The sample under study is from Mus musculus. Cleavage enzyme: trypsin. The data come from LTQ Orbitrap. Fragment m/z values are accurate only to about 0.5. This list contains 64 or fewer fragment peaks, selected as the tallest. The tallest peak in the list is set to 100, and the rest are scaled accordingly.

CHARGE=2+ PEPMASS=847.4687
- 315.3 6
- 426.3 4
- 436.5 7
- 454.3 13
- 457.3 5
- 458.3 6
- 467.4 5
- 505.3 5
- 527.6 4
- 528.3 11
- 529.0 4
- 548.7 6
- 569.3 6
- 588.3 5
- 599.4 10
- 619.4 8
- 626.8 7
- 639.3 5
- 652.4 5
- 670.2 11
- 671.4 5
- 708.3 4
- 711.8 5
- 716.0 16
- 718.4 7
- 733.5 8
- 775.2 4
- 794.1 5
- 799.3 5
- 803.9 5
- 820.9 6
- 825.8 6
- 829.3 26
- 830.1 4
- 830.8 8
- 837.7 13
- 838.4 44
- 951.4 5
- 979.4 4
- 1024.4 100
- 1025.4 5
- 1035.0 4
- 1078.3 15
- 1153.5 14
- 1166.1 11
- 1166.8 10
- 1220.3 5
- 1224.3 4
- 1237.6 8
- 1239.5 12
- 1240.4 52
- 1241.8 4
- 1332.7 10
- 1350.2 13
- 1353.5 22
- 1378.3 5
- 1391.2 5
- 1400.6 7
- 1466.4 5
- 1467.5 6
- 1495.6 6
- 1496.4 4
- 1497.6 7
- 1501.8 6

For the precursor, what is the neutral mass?
(m/z − 1.00728) × 2 = 1692.923 Da.

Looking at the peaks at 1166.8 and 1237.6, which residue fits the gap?
A gap of 70.8 fits alanine (A), residue mass 71.0.

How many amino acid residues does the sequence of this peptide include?
Residue count: 15.

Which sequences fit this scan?
1. QVLLSEPQEAAALYR(+6.02), probability 99%

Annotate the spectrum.
1024.4 [y9], 1240.4 [y11], 838.4 [prec-H2O^2+], 1353.5 [y12], 1078.3 [b10-NH3], 1153.5 [y10], 454.3 [b4], 670.2 [y6 or b6], 528.3 [y4], 599.4 [y5], 1332.7 [b13-H2O], 1166.8 [b11], 1237.6 [b12], 1495.6 [b14-H2O], 1025.4 [y9 isotope], 799.3 [y7], 457.3 [y3], 426.3 [a4]

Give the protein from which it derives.
Acylamino-acid-releasing enzyme (Apeh, Q8R146), residues 4 to 18.